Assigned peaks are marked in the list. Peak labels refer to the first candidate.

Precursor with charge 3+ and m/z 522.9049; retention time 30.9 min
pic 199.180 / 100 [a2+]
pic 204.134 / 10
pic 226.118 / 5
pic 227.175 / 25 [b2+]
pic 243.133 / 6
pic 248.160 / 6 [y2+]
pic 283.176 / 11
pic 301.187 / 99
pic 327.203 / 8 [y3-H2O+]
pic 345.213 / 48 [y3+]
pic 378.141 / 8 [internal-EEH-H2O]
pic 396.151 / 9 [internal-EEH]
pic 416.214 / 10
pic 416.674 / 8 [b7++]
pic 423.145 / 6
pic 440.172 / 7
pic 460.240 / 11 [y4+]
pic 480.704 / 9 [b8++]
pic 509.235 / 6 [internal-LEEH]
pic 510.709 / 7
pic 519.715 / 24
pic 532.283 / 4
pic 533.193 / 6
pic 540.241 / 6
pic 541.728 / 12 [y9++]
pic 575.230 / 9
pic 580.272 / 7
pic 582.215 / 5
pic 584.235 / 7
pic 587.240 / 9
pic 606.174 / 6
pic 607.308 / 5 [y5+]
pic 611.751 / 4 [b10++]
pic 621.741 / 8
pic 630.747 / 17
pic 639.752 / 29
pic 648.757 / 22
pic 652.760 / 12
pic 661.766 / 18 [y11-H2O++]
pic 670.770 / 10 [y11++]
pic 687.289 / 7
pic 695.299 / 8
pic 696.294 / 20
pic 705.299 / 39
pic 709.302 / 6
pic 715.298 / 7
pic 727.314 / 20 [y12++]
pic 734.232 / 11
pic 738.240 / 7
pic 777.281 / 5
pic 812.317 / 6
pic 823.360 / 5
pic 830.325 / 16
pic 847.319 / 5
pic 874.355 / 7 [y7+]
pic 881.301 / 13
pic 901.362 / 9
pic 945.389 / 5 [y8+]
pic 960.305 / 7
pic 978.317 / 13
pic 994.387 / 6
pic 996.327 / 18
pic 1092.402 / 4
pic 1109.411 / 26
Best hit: LLEEHADQFDPTK, carrying an aluminium ion in place of three protons (+23.958 Da) at an undetermined site (very likely)
Source protein: NADH-ubiquinone oxidoreductase-like protein (CTHT_0029890, G0S8H4); Residues: 102-114; Precursor neutral mass: 1565.693 Da

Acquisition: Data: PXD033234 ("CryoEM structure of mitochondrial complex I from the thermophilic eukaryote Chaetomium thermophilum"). Species of origin: Thermochaetoides thermophila. Recorded for this sample: material: purified mitochondrial complex I. Protein digestion was performed with trypsin. Instrument used: Orbitrap Fusion Lumos. Fragmentation used: HCD.